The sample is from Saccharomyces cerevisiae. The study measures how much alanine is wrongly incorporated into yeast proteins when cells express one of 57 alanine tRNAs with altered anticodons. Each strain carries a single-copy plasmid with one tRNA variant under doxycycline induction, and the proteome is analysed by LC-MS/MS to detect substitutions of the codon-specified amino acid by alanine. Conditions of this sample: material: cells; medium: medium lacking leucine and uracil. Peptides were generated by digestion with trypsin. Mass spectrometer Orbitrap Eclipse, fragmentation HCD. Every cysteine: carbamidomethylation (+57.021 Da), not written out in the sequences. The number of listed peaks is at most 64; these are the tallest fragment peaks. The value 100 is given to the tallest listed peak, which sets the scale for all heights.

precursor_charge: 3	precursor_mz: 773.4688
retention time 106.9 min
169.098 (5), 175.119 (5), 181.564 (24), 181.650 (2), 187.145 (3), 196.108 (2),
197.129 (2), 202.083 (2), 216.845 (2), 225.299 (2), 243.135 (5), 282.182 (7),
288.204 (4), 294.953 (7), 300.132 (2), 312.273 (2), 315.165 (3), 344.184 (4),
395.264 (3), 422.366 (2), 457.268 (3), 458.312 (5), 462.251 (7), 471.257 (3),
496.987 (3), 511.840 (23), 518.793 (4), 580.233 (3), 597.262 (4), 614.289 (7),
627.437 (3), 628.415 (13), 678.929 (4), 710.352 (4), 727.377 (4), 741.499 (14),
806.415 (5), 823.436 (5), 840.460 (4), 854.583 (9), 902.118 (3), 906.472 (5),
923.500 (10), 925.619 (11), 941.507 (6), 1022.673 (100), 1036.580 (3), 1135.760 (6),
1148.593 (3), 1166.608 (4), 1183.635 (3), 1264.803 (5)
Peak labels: 175.119 y1 +R, 288.204 y2 +L, 458.312 y3 +K(+42.01), 628.415 y4 +K(+42.01), 741.499 y5 +I, 854.583 y6 +L, 925.619 y7 +A, 1022.673 y8 +P, 511.840 y8 2+, 1135.760 y9 +I, 1264.803 y10 +E, 202.083 b2 +NS, 315.165 b3 +I, 614.289 b6 +NNA, 727.377 b7 +L, 840.460 b8 +L, 941.507 b9 +T, 1183.635 b11 +LE, 597.262 b6-NH3, 710.352 b7-NH3, 823.436 b8-NH3, 923.500 b9-H2O, 1036.580 b10-H2O, 1166.608 b11-NH3, 169.098 int(PA), 243.135 int(LE), 282.182 int(IPA), 300.132 int(NNA), 344.184 int(TLE), 395.264 int(IPAL), 457.268 int(LTLE)
Assignment: NSINNALLTLEIPALIK(+42.01)K(+42.01)LR
Confidence: 0.90
Other candidates: none
Calculated mass: 2317.3733 Da
Cleavages seen: 16 of 19
Protein's organism: Saccharomyces cerevisiae